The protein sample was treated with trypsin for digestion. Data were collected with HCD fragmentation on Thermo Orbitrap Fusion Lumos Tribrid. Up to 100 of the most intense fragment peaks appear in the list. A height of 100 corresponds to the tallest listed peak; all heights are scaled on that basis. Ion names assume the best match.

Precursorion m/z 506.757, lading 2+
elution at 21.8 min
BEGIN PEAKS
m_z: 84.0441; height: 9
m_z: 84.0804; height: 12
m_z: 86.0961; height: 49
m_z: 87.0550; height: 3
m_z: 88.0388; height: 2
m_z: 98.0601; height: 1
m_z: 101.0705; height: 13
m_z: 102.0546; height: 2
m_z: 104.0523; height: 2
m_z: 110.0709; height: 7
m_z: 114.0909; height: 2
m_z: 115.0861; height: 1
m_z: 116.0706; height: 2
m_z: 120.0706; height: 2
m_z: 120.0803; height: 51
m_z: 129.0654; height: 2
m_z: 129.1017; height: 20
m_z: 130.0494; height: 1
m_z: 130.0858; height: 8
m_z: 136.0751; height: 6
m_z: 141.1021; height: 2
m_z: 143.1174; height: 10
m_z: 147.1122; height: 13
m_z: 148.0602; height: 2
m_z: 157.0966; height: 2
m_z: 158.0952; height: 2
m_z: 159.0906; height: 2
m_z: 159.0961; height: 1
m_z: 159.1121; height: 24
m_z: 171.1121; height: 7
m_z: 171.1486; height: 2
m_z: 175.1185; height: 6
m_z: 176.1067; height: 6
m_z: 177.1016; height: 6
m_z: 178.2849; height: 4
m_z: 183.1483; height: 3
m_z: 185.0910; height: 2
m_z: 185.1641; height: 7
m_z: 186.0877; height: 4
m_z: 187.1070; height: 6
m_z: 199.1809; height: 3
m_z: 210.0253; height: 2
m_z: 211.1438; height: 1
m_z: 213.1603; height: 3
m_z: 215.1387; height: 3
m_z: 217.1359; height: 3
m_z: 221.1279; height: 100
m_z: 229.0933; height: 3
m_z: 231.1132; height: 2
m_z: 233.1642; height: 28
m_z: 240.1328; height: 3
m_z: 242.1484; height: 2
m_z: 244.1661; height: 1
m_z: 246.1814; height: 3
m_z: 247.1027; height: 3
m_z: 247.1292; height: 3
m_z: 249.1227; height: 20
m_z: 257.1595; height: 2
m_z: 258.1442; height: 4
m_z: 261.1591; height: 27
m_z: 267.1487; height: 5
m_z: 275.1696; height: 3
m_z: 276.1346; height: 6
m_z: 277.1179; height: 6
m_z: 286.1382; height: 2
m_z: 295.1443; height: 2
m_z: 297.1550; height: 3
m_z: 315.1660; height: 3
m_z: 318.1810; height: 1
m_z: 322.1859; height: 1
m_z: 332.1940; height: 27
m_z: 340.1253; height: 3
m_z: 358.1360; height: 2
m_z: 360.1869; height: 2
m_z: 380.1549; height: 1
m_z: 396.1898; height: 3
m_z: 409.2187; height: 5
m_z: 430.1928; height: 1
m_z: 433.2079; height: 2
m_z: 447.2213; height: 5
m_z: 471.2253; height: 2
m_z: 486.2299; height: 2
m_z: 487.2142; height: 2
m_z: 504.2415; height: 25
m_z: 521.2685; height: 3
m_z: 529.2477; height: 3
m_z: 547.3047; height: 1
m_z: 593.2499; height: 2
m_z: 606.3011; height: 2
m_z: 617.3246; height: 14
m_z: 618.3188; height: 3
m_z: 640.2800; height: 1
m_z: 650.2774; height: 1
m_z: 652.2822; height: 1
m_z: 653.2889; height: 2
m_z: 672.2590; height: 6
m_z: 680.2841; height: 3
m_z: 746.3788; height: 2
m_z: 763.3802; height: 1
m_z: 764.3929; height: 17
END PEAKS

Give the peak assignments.
y1 +K	147.1122
y2 +Q	275.1696
y3 +G	332.1940
y4 +D	447.2213
y5 +G	504.2415
y6 +L	617.3246
y7 +F	764.3929
b2 +TF	249.1227
b3 +F	396.1898
y1-H2O	129.1017
y1-NH3	130.0858
y2-H2O	257.1595
y2-NH3	258.1442
y3-NH3	315.1660
y4-NH3	430.1928
y5-H2O	486.2299
y5-NH3	487.2142
y7-H2O	746.3788
b2-H2O	231.1132
a2	221.1279
internal LG-CO	143.1174
internal LG	171.1121
internal GQ	186.0877
internal FL-CO	233.1642
internal FL	261.1591
internal FF-CO	267.1487
internal LGD	286.1382
internal FF	295.1443
internal FLG	318.1810
internal GDGQ	358.1360
internal FLGD	433.2079
imm. Q-NH3	84.0441
imm. K-NH3	84.0804
imm. L/I	86.0961
imm. D	88.0388
imm. Q	101.0705
imm. F	120.0803

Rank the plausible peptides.
TFFLGDGQK
Chance of being right: 99%

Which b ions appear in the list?
b2 and b3.